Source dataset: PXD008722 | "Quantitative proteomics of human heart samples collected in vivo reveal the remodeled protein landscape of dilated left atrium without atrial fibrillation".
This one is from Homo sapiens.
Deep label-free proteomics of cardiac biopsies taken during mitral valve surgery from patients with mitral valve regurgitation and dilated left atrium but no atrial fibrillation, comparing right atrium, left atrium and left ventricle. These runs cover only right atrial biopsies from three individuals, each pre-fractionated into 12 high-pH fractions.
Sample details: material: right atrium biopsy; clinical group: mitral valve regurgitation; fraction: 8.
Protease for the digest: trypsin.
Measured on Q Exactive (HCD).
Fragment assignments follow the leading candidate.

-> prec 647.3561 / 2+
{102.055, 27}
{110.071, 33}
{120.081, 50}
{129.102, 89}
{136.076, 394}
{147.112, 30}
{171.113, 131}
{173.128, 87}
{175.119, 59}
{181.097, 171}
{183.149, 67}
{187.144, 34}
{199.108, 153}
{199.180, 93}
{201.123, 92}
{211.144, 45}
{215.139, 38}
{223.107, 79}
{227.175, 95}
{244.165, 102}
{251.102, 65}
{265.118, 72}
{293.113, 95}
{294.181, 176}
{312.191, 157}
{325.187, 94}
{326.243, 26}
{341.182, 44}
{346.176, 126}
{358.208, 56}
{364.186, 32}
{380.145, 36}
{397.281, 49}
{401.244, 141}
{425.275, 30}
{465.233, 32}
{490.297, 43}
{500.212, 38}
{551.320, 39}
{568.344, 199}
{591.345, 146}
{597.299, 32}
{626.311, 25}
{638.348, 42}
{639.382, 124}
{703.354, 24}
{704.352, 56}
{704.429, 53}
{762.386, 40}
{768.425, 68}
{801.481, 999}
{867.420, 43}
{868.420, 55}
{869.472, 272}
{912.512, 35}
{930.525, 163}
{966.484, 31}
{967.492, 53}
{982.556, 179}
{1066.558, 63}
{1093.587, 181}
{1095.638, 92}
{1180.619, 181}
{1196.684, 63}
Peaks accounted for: 102.06 -> imm E | 136.08 -> imm Y | 173.13 -> a2 | 175.12 -> y1 | 183.15 -> internal PI-CO | 187.14 -> internal IT-CO | 201.12 -> b2 | 211.14 -> internal PI | 215.14 -> internal IT | 223.11 -> internal SY-CO | 251.10 -> internal SY | 265.12 -> internal YE-CO | 293.11 -> internal YE | 294.18 -> internal PIT-H2O | 312.19 -> internal PIT | 346.18 -> b3-H2O | 364.19 -> b3 | 380.15 -> internal SYE | 401.24 -> y7++ | 490.30 -> y4 | 591.35 -> y5 | 638.35 -> prec-H2O++ | 704.43 -> y6 | 801.48 -> y7 | 912.51 -> y8-H2O | 930.53 -> y8 | 1093.59 -> y9 | 1180.62 -> y10
Leading candidate: ISYEPITTTLR [near certain, 99%]
Chemical formula: C58H96N14O19; Monoisotopic mass: 1292.6976 Da; Precursor error: +0.0 ppm; Intensity explained: 57%; Cleavages seen: 8 of 10; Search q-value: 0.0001; Protein match: Sodium channel protein type 5 subunit alpha (SCN5A, Q14524); Species: Homo sapiens; Precursor neutral mass: 1292.698 Da